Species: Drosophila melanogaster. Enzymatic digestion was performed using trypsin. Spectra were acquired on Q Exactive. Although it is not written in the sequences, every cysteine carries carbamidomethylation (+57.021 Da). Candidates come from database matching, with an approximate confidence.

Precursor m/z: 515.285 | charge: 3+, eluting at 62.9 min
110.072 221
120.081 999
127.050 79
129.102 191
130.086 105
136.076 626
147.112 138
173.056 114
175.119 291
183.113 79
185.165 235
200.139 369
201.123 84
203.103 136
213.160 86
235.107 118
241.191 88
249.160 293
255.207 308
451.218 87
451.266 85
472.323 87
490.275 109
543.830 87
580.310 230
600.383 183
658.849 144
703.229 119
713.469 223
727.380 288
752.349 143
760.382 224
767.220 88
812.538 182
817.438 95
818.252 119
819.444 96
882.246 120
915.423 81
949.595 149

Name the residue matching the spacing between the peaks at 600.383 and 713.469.
The two peaks differ by 113.086; this matches leucine or isoleucine (L/I), residue mass 113.084.

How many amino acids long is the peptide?
13 residues in total.

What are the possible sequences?
#1 NIDDHHVIQAIIR (very high, 99%)

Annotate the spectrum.
110.072 (imm H) | 175.119 (y1) | 200.139 (a2) | 472.323 (y4) | 543.830 (y9++) | 600.383 (y5) | 713.469 (y6) | 812.538 (y7) | 949.595 (y8)

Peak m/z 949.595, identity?
The ion y8 accounts for m/z 949.595: the last 8 residues (HVIQAIIR), charge 1+.

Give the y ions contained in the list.
y1, y4, y5, y6, y7, y8 and y9.

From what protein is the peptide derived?
2-oxoglutarate dehydrogenase, mitochondrial (Ogdh2, Q95T35), residues 139 to 151.

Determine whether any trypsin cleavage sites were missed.
None were missed.